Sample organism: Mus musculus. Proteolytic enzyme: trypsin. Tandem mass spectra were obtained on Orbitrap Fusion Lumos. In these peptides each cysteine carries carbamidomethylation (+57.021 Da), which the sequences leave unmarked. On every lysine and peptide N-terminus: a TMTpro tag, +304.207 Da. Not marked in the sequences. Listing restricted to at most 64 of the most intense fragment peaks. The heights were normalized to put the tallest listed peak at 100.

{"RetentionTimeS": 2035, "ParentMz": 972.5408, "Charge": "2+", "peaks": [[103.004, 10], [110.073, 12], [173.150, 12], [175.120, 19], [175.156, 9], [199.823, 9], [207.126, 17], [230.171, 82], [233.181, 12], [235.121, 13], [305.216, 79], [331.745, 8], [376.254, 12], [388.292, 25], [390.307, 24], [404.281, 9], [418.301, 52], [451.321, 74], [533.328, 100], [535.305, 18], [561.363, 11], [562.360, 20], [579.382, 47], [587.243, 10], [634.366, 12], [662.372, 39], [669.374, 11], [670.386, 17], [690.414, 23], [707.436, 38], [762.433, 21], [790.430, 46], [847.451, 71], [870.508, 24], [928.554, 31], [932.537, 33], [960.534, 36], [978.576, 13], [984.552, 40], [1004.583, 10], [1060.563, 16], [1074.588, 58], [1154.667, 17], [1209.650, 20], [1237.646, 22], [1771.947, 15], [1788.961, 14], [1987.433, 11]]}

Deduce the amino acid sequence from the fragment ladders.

Converting the precursor at m/z 972.5408 (2+) to neutral mass gives 1943.067 Da.

y series, C-terminal residue first, counted from water plus a proton (19.018):
y1 451.321: +432.303 = K(+304.21)
y2 579.382: +128.061 = Q
y3 707.436: +128.054 = Q
y4 870.508: +163.072 = Y
y5 984.552: +114.044 = N
y7 1154.667: +170.115 = maybe A + V, or G + L/I; order not shown
Mass difference, last y ion to MH+: 789.41 = a stretch that the mass alone does not identify

Starting from a proton (1.007), the b series reads from the N-terminus:
b1 418.301: +417.294 = L/I with the terminal +304.21
b2 533.328: +115.027 = D
b3 662.372: +129.044 = E
b4 790.430: +128.058 = Q
b5 847.451: +57.021 = G
b6 960.534: +113.083 = L/I
b7 1074.588: +114.054 = N
b8 1237.646: +163.058 = Y
Subtract the last b ion from the whole peptide (MH+, less water): 688.42 = a stretch that the mass alone does not identify

Match = LDEQGLNYQQK, mass (calc.) = 1943.061 Da. Note that the steps do not separate L from I.

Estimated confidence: 0.99
Assignments: cleaved tag (305.216) | a1+ (390.307) | b1+ (418.301) | y1+ (451.321) | b2+ (533.328) | y2-NH3+ (562.360) | y2+ (579.382) | b3+ (662.372) | y3-NH3+ (690.414) | y3+ (707.436) | a4+ (762.433) | b4+ (790.430) | b5+ (847.451) | y4+ (870.508) | a6+ (932.537) | b6+ (960.534) | y5+ (984.552) | b7+ (1074.588) | y7+ (1154.667) | a8+ (1209.650) | b8+ (1237.646)